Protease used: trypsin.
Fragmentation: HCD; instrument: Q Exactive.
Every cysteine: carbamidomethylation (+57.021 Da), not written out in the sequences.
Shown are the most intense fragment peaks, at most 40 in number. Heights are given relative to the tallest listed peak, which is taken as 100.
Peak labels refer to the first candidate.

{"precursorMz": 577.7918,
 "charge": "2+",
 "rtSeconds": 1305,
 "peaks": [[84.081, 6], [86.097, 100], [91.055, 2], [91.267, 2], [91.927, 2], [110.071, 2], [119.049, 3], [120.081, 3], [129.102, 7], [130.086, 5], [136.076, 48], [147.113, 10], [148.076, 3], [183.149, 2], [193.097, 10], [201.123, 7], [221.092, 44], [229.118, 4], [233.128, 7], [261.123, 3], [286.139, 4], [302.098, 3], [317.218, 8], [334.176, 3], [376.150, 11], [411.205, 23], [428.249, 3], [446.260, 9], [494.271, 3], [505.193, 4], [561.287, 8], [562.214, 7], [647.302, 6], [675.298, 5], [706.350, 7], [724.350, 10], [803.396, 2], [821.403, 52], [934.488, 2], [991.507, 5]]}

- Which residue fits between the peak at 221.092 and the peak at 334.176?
  Between the peaks lies a gap of 113.084, matching leucine or isoleucine (L/I), for which the residue mass is 113.084.

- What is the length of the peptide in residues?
  10 amino acid residues.

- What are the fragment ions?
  {"84.081": "K-NH3 immonium", "86.097": "L/I immonium", "129.102": "y1-H2O", "130.086": "y1-NH3", "136.076": "Y immonium", "147.113": "y1", "193.097": "a2", "221.092": "b2", "233.128": "internal PY-CO", "261.123": "internal PY", "302.098": "internal DEG", "317.218": "y3", "334.176": "b3", "376.150": "internal PYD", "411.205": "y7^2+", "428.249": "y4-H2O", "446.260": "y4", "505.193": "internal PYDE", "561.287": "y5", "562.214": "internal PYDEG", "675.298": "internal PYDEGI", "724.350": "y6", "803.396": "y7-H2O", "821.403": "y7", "934.488": "y8", "991.507": "y9"}

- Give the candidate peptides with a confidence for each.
  YGLPYDEGIK
Certainty: 0.99

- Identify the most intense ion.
  The ion at m/z 86.097 is L/I immonium, corresponding to the immonium ion of leucine or isoleucine.

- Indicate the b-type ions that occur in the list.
  b2 and b3.